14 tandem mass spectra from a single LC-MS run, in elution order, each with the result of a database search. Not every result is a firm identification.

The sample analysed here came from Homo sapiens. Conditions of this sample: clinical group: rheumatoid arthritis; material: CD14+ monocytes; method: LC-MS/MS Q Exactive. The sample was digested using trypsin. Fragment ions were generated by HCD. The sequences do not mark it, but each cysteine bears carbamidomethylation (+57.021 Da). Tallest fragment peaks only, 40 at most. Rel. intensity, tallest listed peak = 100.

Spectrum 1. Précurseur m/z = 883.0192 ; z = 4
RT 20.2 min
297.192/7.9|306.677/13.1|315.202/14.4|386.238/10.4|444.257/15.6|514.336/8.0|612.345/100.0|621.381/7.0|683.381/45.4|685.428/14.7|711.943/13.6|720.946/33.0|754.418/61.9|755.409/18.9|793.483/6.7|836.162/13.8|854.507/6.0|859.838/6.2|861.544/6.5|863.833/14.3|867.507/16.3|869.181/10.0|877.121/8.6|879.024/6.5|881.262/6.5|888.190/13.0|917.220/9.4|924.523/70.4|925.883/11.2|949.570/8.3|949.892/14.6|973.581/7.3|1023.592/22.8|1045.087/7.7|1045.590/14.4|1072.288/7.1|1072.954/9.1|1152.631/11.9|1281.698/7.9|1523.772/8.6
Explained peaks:
y4+ 444.257
y6+ 612.345
y6++ 306.677
y7+ 683.381
y8+ 754.418
y9+ 867.507
y10+ 924.523
y11+ 1023.592
y12+ 1152.631
y15+ 1523.772
y20++ 1045.087
y30+++ 1072.288
b3+ 315.202
b4+ 386.238
b5+ 514.336
b11++ 621.381
b12++ 685.428
b13++ 720.946
b22+++ 836.162
b23+++ 869.181
b24+++ 888.190
b25+++ 925.883
b26+++ 949.570
b3-H2O+ 297.192
b13-H2O++ 711.943
y20++ isotope 1045.590
Call: SKVAKKIKTQEKAPVKKINQEEVGLAAPAPTAR - confident, 99%

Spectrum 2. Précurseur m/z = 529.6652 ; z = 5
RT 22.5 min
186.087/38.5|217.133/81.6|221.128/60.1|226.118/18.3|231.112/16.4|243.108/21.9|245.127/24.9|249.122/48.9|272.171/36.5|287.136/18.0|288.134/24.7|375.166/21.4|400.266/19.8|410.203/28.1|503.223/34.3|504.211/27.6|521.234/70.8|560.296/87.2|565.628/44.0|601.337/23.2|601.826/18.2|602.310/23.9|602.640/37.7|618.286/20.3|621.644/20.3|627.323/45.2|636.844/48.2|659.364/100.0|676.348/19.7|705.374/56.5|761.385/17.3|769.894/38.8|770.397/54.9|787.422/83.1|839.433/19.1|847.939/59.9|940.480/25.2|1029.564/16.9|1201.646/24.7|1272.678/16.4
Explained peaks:
y2+ 272.171
y3+ 400.266
y4+ 560.296
y5+ 659.364
y6+ 787.422
y8+ 1029.564
y10+ 1201.646
y11+ 1272.678
y11++ 636.844
y12++ 705.374
y13++ 769.894
y15++ 847.939
y15+++ 565.628
y17++ 940.480
y17+++ 627.323
y18+++ 676.348
b2+ 249.122
b5+ 521.234
b6+ 618.286
y6-NH3+ 770.397
y13-NH3++ 761.385
y15-NH3++ 839.433
b2-H2O+ 231.112
b3-H2O+ 288.134
b4-H2O+ 375.166
b5-H2O+ 503.223
b5-NH3+ 504.211
a2+ 221.128
internal GQ 186.087
internal PF-CO 217.133
internal QP 226.118
internal GQG 243.108
internal PF 245.127
internal TAN 287.136
Call: FTGSQPFGQGVEHATANKQVCKPR - confident, 99%

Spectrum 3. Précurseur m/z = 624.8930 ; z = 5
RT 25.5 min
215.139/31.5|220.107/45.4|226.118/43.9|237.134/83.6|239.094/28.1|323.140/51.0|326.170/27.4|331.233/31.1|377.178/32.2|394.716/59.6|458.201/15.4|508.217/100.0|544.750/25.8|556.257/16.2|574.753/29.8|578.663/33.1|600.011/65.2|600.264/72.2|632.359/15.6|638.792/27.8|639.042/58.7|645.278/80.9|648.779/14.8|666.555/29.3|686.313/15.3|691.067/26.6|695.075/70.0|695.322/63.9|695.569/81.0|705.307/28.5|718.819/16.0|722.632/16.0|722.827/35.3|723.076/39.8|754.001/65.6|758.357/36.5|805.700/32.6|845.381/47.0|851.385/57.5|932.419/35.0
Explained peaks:
y3+ 377.178
y4+ 508.217
y5+ 645.278
y5++ 323.140
y6+ 758.357
y7+ 845.381
y8+ 932.419
y10++ 574.753
y15++ 851.385
y22+++ 805.700
y25^5 556.257
b2+ 215.139
y8-NH3++ 458.201
b3-H2O+ 326.170
Call: LTEPQHGLGSQRDLTHSDSESSLHMSDR - probable, 90%

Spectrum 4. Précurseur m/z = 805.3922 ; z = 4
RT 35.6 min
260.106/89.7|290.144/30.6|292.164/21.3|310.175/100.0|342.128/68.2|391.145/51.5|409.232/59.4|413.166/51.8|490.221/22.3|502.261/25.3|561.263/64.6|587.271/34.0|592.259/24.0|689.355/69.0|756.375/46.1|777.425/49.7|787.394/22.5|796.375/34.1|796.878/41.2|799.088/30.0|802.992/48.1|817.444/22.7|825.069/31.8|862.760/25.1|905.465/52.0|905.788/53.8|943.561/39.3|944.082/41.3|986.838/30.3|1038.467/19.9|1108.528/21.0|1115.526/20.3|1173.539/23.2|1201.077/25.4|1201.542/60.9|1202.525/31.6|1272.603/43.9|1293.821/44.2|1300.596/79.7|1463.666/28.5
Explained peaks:
y2+ 290.144
y4+ 490.221
y5+ 561.263
y6+ 689.355
y7+ 817.444
y7++ 409.232
y9++ 502.261
y24+++ 905.788
b2+ 260.106
b3+ 391.145
b19++ 1108.528
y10-NH3+ 1115.526
Call: MQMLKLDKEN[Deamidated]ALDRAEQAEADKKAAEDR - possible, 45% or MQMLKLDKENALDRAEQAEADKKAAEDR via the M+1 peak - unlikely, 25% or MQMLKLDKENALDRAEQ[Deamidated]AEADKKAAEDR - unlikely, 15%

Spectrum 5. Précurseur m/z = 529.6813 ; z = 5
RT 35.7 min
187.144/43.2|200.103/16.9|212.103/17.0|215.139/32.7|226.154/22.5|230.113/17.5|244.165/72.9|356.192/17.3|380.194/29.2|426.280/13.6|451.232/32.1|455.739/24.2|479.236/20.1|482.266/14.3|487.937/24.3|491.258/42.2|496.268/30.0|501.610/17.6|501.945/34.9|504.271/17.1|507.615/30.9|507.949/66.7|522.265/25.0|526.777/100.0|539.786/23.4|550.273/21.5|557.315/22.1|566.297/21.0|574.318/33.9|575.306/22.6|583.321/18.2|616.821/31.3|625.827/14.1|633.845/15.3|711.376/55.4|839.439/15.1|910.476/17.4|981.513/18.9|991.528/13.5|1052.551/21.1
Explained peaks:
y2+ 244.165
y6+ 574.318
y7+ 711.376
y7++ 356.192
y8+ 839.439
y9+ 910.476
y9++ 455.739
y10+ 981.513
y10++ 491.258
y11+ 1052.551
y11++ 526.777
y12++ 583.321
y13++ 633.845
b3+ 380.194
b4+ 451.232
b5+ 522.265
b10+ 991.528
b10++ 496.268
b11++ 539.786
b12++ 575.306
b13++ 625.827
y2-H2O+ 226.154
b12-H2O++ 566.297
b13-H2O++ 616.821
a2+ 215.139
internal QA 200.103
internal TQ-H2O 212.103
internal TQ 230.113
Call: LEHAAKQAAASATQTIAAAQHAASTPK - confident, 99%

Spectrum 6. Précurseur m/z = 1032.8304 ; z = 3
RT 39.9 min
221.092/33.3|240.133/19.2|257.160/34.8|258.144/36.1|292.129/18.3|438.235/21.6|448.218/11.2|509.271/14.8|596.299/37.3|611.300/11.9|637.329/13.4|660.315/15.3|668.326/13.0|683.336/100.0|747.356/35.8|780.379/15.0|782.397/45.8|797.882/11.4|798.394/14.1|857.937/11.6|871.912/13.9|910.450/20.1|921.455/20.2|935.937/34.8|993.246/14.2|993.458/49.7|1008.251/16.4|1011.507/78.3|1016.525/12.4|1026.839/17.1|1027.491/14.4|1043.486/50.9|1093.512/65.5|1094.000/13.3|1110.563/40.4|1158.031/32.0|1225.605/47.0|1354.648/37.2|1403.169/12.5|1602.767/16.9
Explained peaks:
y3+ 438.235
y4+ 509.271
y5+ 596.299
y6+ 683.336
y7+ 782.397
y8+ 910.450
y9+ 1011.507
y10+ 1110.563
y11+ 1225.605
y12+ 1354.648
y14+ 1602.767
b2+ 221.092
b4+ 448.218
b9+ 1093.512
b10++ 611.300
b11++ 668.326
b13++ 747.356
b14++ 797.882
b16++ 935.937
b17++ 993.458
y2-H2O+ 257.160
y2-NH3+ 258.144
y16-H2O++ 871.912
internal YQ 292.129
Call: YGVQKDRMDKNASTFEDVTQVSSAYQK via the M+1 peak - probable, 90%

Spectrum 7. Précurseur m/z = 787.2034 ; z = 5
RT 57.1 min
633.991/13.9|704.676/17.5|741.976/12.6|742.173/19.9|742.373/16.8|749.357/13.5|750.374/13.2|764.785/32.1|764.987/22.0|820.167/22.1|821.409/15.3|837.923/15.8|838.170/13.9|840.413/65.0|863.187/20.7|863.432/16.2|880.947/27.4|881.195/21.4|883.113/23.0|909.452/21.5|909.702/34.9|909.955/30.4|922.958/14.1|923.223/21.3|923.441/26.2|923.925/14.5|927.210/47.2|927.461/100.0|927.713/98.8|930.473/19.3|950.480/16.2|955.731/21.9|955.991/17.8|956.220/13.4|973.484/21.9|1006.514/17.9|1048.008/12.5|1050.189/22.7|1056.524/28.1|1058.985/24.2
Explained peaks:
y16++ 950.480
y16+++ 633.991
y18++ 1056.524
y18+++ 704.676
y22+++ 821.409
y23+++ 840.413
y24+++ 883.113
y26+++ 930.473
y28+++ 1006.514
y29+++ 1050.189
y35^5 741.976
b23+++ 750.374
b28+++ 973.484
y18-NH3++ 1048.008
y35^5 isotope 742.173
y35^5 2nd isotope 742.373
Call: ILADATAKMVEAAKGAAAHPDSEEQQQRLREAAEGLR - probable, 90%

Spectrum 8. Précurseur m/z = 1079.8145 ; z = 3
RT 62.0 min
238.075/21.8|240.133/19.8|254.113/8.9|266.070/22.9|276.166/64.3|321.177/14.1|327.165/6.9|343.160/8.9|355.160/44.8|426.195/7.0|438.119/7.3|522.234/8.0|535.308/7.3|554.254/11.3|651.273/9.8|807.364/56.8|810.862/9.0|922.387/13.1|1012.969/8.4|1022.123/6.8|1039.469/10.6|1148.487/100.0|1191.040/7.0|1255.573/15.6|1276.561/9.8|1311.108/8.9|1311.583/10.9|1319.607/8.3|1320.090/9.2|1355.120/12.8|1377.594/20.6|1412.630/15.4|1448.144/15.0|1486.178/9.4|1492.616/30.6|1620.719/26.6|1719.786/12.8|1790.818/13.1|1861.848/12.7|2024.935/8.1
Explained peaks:
y2+ 276.166
y4+ 522.234
y5+ 651.273
y7+ 807.364
y8+ 922.387
y10+ 1148.487
y11+ 1276.561
y12+ 1377.594
y13+ 1492.616
y14+ 1620.719
y14++ 810.862
y15+ 1719.786
y16+ 1790.818
y17+ 1861.848
y18+ 2024.935
y18++ 1012.969
y21++ 1191.040
y22++ 1255.573
y23++ 1319.607
y24++ 1355.120
y25++ 1412.630
y26++ 1448.144
b4+ 343.160
y23-NH3++ 1311.108
b3-H2O+ 254.113
internal PAA 240.133
internal TQP 327.165
internal QPE 355.160
internal PAADA 426.195
internal PAADAQ 554.254
Call: SSPAADAQEENLYAAVKDTQPEDGVEMDTR - confident, 99%

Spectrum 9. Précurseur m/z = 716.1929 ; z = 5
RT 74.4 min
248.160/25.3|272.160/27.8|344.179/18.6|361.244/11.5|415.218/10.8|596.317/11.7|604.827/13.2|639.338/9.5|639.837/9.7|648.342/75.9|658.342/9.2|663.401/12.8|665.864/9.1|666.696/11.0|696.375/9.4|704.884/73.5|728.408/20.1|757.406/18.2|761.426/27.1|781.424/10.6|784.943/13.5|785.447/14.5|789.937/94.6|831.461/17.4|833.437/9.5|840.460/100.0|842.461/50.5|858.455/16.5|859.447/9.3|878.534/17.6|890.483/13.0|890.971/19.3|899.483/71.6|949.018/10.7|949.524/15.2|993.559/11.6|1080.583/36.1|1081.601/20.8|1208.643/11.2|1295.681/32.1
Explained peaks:
y2+ 248.160
y3+ 361.244
y6+ 663.401
y8+ 878.534
y9+ 993.559
y10+ 1080.583
y11+ 1208.643
y11++ 604.827
y12+ 1295.681
y12++ 648.342
y13++ 704.884
y14++ 761.426
y15++ 789.937
y16++ 840.460
b3+ 344.179
b4+ 415.218
b6+ 658.342
b7+ 757.406
b8+ 858.455
b13++ 728.408
b14++ 784.943
b15++ 842.461
b16++ 899.483
b17++ 949.018
b18+++ 666.696
y11-NH3++ 596.317
y12-H2O++ 639.338
y12-NH3++ 639.837
y13-NH3++ 696.375
y15-NH3++ 781.424
y16-H2O++ 831.461
b16-H2O++ 890.483
b16-NH3++ 890.971
internal TGL 272.160
b14++ isotope 785.447
b17++ isotope 949.524
Call: TELADKVTKLQVELDNVTGLLSQSDSKSSKLTK via the M+1 peak - probable, 90%

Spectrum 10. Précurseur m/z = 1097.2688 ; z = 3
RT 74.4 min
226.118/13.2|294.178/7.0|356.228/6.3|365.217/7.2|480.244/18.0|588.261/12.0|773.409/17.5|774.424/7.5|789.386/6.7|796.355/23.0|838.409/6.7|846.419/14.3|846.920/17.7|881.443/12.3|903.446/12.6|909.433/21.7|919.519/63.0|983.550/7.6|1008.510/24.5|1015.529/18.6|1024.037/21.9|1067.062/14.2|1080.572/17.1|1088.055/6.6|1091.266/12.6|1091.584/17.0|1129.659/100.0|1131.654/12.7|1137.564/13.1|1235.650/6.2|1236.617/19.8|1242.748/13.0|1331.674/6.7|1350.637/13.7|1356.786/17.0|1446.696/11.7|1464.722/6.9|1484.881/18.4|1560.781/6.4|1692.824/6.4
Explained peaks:
y3+ 365.217
y4+ 480.244
y8+ 919.519
y10+ 1129.659
y11+ 1242.748
y12+ 1356.786
y13+ 1484.881
b5+ 588.261
b7+ 796.355
b8+ 909.433
b9+ 1008.510
b11+ 1236.617
b15++ 846.419
b18++ 1024.037
b19++ 1080.572
a8+ 881.443
parent-NH3+++ 1091.266
internal NIK 356.228
b15++ isotope 846.920
Call: TKENDAHLVEVNLNNIKNIPIPTLKDFAK via the M+1 peak - probable, 90%

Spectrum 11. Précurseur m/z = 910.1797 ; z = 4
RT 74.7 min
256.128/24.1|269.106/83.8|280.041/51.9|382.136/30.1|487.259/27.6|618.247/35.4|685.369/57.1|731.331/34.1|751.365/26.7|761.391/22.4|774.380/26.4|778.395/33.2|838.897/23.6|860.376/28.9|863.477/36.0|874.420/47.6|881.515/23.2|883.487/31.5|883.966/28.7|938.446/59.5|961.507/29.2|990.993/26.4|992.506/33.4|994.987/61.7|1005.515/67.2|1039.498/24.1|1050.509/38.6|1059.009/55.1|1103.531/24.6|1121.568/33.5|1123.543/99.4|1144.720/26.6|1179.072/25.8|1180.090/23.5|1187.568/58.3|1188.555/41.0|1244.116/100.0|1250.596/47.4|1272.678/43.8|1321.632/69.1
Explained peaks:
y7+ 863.477
y8+ 992.506
y9+ 1121.568
y10+ 1250.596
y11+ 1321.632
y18++ 1039.498
y19++ 1103.531
y29+++ 1123.543
b2+ 269.106
b5+ 618.247
b6+ 731.331
b7+ 860.376
y17-H2O++ 994.987
b3-H2O+ 382.136
Call: HMMAFIEQEANEKAEEIDAKAEEEFNIEKGR via the M+1 peak - probable, 85%

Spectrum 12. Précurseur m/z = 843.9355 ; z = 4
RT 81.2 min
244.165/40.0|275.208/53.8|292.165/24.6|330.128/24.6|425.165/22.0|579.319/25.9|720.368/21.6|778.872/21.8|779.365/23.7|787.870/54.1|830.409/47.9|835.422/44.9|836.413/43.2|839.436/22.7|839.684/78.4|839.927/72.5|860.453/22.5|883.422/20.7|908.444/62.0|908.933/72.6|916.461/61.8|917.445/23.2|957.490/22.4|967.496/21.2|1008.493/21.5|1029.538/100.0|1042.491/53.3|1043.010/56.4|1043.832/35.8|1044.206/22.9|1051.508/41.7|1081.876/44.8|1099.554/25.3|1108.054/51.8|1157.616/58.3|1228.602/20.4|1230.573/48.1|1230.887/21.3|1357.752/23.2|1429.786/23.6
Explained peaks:
y2+ 275.208
y7+ 916.461
y8+ 1029.538
y9+ 1157.616
y9++ 579.319
y11+ 1357.752
y29+++ 1081.876
b15++ 787.870
b17++ 908.444
b20++ 1051.508
b21++ 1108.054
b15-H2O++ 778.872
b15-NH3++ 779.365
b16-H2O++ 835.422
b20-H2O++ 1042.491
b20-NH3++ 1043.010
b21-NH3++ 1099.554
parent-NH3++++ 839.436
internal YK 292.165
parent-NH3++++ isotope 839.684
parent-NH3++++ 2nd isotope 839.927
Call: KDSETGENIRQAASSLQQASLKLFEMAYKK via the M+1 peak - probable, 90%

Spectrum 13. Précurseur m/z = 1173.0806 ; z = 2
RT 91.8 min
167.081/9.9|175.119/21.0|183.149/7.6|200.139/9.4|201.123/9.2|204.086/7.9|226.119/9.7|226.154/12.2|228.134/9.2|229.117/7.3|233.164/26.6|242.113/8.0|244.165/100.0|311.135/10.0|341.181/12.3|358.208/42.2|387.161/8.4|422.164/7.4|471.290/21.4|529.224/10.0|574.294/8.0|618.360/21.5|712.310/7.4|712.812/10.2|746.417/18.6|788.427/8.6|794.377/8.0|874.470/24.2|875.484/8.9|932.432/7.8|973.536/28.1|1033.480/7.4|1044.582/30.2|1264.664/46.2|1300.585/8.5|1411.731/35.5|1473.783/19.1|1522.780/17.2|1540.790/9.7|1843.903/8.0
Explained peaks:
y2+ 244.165
y3+ 358.208
y4+ 471.290
y5+ 618.360
y6+ 746.417
y7+ 874.470
y8+ 973.536
y9+ 1044.582
y11+ 1264.664
y12+ 1411.731
b12+ 1300.585
y2-H2O+ 226.154
y3-NH3+ 341.181
y13-NH3+ 1522.780
a2+ 233.164
internal VQ-CO 200.139
internal VQ 228.134
internal SGP 242.113
internal PSSEQ 529.224
Call: IFSGPSSEQFGYAVQQFINPK via the M+1 peak - probable, 90%

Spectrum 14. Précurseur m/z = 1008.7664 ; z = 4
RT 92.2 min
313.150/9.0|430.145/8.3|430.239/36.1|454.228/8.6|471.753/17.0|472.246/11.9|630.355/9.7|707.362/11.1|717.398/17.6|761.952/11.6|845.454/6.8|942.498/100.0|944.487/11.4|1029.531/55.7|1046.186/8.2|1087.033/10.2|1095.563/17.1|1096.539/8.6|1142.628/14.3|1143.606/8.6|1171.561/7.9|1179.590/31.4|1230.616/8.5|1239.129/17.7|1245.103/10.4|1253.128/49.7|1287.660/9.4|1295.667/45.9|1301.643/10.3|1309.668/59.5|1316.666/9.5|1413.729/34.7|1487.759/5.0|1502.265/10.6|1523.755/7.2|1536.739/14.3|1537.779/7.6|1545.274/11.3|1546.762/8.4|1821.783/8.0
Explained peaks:
y4+ 430.239
y6+ 630.355
y7+ 717.398
y8+ 845.454
y9+ 942.498
y9++ 471.753
y10+ 1029.531
y11+ 1142.628
y13+ 1316.666
y14+ 1413.729
y14++ 707.362
y37+++ 1301.643
b20++ 1095.563
b22++ 1179.590
b23++ 1253.128
b24++ 1309.668
b29++ 1545.274
b11-NH3+ 1230.616
b20-NH3++ 1087.033
b29-NH3++ 1536.739
internal SPQ 313.150
Call: QSSSFRLLQEALEAEERGGTPAFLPSSLSPQSSLPASR via the M+1 peak - probable, 90%